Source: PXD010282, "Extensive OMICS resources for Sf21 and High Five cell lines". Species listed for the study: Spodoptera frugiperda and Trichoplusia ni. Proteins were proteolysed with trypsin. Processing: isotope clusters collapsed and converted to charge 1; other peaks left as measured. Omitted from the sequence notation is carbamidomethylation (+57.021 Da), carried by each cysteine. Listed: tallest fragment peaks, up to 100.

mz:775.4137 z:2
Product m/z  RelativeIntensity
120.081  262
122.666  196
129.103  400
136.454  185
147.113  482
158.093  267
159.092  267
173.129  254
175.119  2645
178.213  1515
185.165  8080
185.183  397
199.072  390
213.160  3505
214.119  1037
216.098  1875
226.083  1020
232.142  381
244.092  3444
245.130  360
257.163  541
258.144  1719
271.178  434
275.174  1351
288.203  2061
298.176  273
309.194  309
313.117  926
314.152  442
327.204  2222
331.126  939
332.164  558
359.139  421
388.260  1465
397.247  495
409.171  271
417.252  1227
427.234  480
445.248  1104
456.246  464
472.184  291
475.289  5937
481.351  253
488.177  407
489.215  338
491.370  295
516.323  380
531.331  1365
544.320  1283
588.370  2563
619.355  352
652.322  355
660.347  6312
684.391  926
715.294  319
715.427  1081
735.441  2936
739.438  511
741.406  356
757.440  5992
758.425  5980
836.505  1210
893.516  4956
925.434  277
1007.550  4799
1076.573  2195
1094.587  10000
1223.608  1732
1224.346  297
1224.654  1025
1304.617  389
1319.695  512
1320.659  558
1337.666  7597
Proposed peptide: LVNESNGTFLSLQK (99%)
Formula: C68H112N18O23 | Monoisotopic mass: 1548.8148 Da | Precursor mass error: -1.2 ppm | Matched intensity: 62% | Backbone bonds with an ion: 11 of 13 | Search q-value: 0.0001 | Protein: Nuclear pore complex protein Nup85 (LOC113492237, A0A7E5VAW0) | Protein positions: 81-94 | Organism: Trichoplusia ni | Stretches of unproven order: L1-V2, G7-T8
Fragment annotation:
imm(F)	120.08
y1-H2O	129.10
y1	147.11
a2	185.17
b2	213.16
int VN	214.12
int NE-CO	216.10
int NE-H2O	226.08
int NE	244.09
y2-H2O	257.16
y2-NH3	258.14
y2	275.17
b3-H2O	309.19
int NES-H2O	313.12
b3	327.20
int NES	331.13
y3	388.26
b4	456.25
y4	475.29
y5	588.37
y6	735.44
y8	893.52
y9	1007.55
y10-H2O	1076.57
y10	1094.59
y11	1223.61
y12-NH3	1320.66
y12	1337.67